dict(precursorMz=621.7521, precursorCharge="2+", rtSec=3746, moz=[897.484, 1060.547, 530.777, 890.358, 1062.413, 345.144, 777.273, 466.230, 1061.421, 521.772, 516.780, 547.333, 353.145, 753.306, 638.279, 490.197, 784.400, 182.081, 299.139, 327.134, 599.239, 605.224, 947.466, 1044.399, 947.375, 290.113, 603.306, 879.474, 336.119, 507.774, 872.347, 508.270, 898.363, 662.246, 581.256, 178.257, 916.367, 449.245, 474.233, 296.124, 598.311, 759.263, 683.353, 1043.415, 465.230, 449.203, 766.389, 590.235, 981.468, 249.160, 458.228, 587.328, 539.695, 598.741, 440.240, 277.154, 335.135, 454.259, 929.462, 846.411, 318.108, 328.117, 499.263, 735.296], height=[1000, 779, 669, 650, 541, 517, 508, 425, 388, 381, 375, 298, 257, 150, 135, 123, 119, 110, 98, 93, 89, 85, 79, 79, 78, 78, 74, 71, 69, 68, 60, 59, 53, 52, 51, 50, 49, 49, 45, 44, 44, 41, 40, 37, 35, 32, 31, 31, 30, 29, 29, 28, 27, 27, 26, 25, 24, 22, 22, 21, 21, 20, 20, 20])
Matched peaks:
182.081	y1
296.124	y2
353.145	y3
466.230	y4
581.256	y5
638.279	y6
753.306	y7
916.367	y8
327.134	b2
490.197	b3
605.224	b4
662.246	b5
777.273	b6
890.358	b7
947.375	b8
1061.421	b9
335.135	y3-H2O
336.119	y3-NH3
449.203	y4-NH3
735.296	y7-H2O
898.363	y8-H2O
1062.413	y9-NH3
759.263	b6-H2O
872.347	b7-H2O
1043.415	b9-H2O
1044.399	b9-NH3
299.139	a2
Candidates:
- YYYDGDIGNY (high)
PTMs: none
Elemental formula: C58H71N11O20
Calculated monoisotopic mass: 1241.4877 Da
Precursor error: +1.6 ppm
Intensity explained: 44%
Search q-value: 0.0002
Source protein: Histone deacetylase 2 (HDAC2, Q92769)
Protein's organism: Homo sapiens
Order taken from the database: none

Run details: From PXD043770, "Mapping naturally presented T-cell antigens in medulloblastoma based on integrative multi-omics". In terms of species, the sample is from Homo sapiens. Keep in mind that nobody digested this sample with a protease before measuring it. The peptide ions were fragmented by CID; the mass spectrometer was Orbitrap Fusion Lumos.